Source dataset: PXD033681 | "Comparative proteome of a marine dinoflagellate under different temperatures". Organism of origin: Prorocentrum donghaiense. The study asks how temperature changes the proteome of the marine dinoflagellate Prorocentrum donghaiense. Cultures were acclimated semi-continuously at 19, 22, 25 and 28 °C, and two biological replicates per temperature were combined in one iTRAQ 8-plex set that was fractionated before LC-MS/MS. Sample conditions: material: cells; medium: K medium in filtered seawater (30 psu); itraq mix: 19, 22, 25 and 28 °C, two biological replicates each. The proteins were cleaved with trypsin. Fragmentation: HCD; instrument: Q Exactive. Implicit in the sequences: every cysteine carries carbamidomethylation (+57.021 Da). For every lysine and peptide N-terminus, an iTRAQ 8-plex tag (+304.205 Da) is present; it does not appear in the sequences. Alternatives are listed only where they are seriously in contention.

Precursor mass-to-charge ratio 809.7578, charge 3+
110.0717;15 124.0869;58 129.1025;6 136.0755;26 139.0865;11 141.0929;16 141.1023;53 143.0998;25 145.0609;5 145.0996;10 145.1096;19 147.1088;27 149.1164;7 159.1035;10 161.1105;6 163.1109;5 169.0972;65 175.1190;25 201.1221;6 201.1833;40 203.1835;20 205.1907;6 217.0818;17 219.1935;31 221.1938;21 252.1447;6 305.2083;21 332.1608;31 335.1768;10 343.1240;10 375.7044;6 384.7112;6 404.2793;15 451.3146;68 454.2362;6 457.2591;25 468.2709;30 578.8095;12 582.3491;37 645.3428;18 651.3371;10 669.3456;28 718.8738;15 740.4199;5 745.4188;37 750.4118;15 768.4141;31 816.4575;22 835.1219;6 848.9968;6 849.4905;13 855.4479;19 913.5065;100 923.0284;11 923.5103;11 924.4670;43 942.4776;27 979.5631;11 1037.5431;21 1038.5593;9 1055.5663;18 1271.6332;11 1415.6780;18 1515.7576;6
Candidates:
1. YNSVSSITDSGVPAYMK (confidence 99%)
Modifications: only the fixed ones
Formula: C93[13C]14H171N25[15N]2O34S
Backbone bonds with an ion: 13 of 16
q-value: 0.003
From protein: Peridinin-chlorophyll a-binding protein (PCP, A0A2U8YM09)
Termini: one end was not made by the enzyme
Fragment assignments:
m/z 451.3146: y1
m/z 582.3491: y2
m/z 745.4188: y3
m/z 816.4575: y4
m/z 913.5065: y5
m/z 457.2591: y5 2+
m/z 578.8095: y8 2+
m/z 468.2709: b1
m/z 669.3456: b3
m/z 768.4141: b4
m/z 855.4479: b5
m/z 942.4776: b6
m/z 1055.5663: b7
m/z 1271.6332: b9
m/z 1415.6780: b11
m/z 651.3371: b3-H2O
m/z 750.4118: b4-H2O
m/z 924.4670: b6-H2O
m/z 1037.5431: b7-H2O
m/z 740.4199: a4
m/z 141.1023: internal PA-CO
m/z 145.0609: internal SG
m/z 169.0972: internal PA
m/z 201.1221: internal SI
m/z 217.0818: internal TD
m/z 332.1608: internal PAY
m/z 136.0755: imm(Y)
m/z 305.2083: intact tag